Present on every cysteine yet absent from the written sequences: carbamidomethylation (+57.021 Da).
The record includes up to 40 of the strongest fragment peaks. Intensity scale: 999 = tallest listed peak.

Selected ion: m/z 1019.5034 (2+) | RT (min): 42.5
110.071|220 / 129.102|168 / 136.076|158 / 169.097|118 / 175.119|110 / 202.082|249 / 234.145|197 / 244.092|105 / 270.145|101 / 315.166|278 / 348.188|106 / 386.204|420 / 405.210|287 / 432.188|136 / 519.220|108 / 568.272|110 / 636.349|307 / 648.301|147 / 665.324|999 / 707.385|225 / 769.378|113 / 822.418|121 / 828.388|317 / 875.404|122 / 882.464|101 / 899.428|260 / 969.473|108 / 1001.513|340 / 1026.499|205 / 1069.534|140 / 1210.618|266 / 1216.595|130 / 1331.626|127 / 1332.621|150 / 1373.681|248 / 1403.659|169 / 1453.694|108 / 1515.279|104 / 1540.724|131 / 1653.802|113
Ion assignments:
234.15  y2 +SK
348.19  y3 +N
405.21  y4 +G
568.27  y5 +Y
665.32  y6 +P
828.39  y7 +Y
899.43  y8 +A
1069.53  y10 +GI
1216.60  y11 +F
1331.63  y12 +D
202.08  b2 +NS
315.17  b3 +L
386.20  b4 +A
636.35  b6 +LH
707.39  b7 +A
822.42  b8 +D
969.47  b9 +F
1026.50  b10 +G
1210.62  b12 +IA
1373.68  b13 +Y
129.10  y1-18
648.30  y6-17
432.19  internal PYGN
519.22  internal PYGNS
110.07  Imm-H
136.08  Imm-Y
1332.62  y12+i
Best hit: NSLALHADFGIAYPYGNSK
Certainty: very strong
Cleavages seen: 15 of 18 | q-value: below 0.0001 | Measured neutral mass: 2036.992 Da | Order not shown by the fragments: N1-S2, L5-H6, S18-K19

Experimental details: Source species: Prevotella intermedia ATCC 25611 = DSM 20706. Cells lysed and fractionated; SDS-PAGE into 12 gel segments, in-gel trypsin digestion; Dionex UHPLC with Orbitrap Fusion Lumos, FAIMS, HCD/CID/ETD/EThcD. Digestion protease: trypsin. Measured on Orbitrap Fusion Lumos.